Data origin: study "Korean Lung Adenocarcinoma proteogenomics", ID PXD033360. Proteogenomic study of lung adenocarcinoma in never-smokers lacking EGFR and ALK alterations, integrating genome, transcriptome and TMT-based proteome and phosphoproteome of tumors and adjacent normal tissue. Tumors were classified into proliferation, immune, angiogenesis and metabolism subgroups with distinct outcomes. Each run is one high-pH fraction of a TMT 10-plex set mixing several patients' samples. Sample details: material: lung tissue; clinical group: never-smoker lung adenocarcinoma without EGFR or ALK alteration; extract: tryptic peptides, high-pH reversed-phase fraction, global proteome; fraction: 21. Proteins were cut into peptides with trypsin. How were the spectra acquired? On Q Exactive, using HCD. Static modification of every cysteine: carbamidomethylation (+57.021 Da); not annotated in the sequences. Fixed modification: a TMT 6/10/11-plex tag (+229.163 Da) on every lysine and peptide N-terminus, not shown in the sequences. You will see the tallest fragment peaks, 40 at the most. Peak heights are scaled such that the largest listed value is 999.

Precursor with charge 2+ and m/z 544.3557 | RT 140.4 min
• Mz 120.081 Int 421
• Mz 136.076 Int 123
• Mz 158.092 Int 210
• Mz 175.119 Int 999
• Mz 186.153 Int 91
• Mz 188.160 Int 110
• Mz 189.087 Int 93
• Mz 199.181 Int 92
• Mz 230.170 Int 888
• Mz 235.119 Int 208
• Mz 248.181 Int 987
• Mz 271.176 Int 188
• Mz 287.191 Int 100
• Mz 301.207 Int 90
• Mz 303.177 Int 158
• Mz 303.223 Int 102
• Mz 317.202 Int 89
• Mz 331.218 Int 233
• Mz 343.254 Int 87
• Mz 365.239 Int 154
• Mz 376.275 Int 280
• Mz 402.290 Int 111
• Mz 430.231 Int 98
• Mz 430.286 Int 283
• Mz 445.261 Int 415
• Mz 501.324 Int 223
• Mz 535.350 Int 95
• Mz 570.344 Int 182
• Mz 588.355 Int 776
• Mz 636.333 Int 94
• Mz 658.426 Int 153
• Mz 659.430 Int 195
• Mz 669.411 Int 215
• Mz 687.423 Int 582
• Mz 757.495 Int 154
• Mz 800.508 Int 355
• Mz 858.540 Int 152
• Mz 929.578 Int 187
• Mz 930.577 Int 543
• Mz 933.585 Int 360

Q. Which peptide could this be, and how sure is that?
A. TVASVLLR (confidence 0.99)

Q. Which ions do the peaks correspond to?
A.
mz,ion
175.119,y1
230.170,whole tag
588.355,b4
687.423,b5
800.508,b6
430.286,b2
331.218,b1
501.324,b3
669.411,b5-H2O
158.092,y1-NH3
659.430,a5
271.176,y2-NH3
570.344,b4-H2O
757.495,y7
658.426,y6
402.290,a2
303.223,a1
535.350,parent-H2O++

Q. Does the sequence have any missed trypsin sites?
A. None.

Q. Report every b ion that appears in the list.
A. b1, b2, b3, b4, b5 and b6.